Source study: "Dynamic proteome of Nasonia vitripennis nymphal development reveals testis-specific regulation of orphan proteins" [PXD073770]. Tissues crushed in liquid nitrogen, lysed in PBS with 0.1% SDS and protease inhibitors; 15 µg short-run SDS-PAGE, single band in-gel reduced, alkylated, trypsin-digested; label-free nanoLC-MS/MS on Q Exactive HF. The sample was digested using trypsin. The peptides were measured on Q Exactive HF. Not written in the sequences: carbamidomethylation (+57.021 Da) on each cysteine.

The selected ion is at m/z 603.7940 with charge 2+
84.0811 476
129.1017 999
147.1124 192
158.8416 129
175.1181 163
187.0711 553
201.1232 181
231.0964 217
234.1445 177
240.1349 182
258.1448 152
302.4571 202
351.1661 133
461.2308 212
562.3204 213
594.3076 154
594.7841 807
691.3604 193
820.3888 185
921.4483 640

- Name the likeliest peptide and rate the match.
  EGVTEEEAKSK (99%)

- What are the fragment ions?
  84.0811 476 imm K-NH3
129.1017 999 y1-H2O
147.1124 192 y1
158.8416 129 unknown
175.1181 163 unknown
187.0711 553 b2
201.1232 181 VT internal
231.0964 217 TE internal
234.1445 177 y2
240.1349 182 unknown
258.1448 152 a3
302.4571 202 unknown
351.1661 133 unknown
461.2308 212 y8++
562.3204 213 y5
594.3076 154 unknown
594.7841 807 precursor-H2O++
691.3604 193 y6
820.3888 185 unknown
921.4483 640 y8

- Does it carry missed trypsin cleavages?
  The missed-cleavage count is 1, with no cut after K9.